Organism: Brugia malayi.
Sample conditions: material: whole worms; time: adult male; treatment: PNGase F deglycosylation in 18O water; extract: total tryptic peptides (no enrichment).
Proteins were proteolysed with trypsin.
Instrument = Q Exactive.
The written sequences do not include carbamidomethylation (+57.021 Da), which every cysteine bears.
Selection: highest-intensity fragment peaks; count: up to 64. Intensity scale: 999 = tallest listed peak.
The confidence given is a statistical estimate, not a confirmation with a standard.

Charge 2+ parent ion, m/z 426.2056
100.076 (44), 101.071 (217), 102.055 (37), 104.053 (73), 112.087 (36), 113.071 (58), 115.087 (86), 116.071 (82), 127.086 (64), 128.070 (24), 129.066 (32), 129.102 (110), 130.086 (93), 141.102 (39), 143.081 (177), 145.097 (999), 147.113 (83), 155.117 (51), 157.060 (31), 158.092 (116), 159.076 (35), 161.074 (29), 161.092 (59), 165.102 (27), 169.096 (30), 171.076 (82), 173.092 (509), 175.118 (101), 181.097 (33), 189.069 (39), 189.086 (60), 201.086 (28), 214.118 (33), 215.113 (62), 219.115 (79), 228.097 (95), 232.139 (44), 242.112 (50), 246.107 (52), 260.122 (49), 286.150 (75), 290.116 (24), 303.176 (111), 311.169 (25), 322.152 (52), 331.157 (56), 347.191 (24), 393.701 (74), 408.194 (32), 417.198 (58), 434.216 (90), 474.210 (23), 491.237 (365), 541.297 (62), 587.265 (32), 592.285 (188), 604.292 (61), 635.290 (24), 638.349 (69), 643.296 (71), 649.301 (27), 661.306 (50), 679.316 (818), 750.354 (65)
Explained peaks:
175.12: y1 +R
232.14: y2 +G
303.18: y3 +A
434.22: y4 +M
491.24: y5 +G
592.29: y6 +T
679.32: y7 +S
750.35: y8 +A
173.09: b2 +TA
260.12: b3 +S
158.09: y1-NH3
215.11: y2-NH3
286.15: y3-NH3
474.21: y5-NH3
661.31: y7-H2O
331.16: y7-H2O 2+
242.11: b3-H2O
145.10: a2
417.20: precursor-H2O 2+
101.07: internal AG-CO
129.07: internal AG
159.08: internal AS
161.07: internal GM-CO
161.09: internal ST-CO
171.08: internal ST-H2O
189.07: internal GM
189.09: internal ST
228.10: internal STG-H2O
246.11: internal STG
290.12: internal TGM
104.05: imm(M)
112.09: imm(R-NH3)
Interpretation: TASTGMAGR, probability 99%
Modifications: none; Precursor error: -0.1 ppm; Cleavages seen: 8 of 8; Source protein: Small ribosomal subunit protein eS17 (Bma-rps-17, A0A1I9G0F4)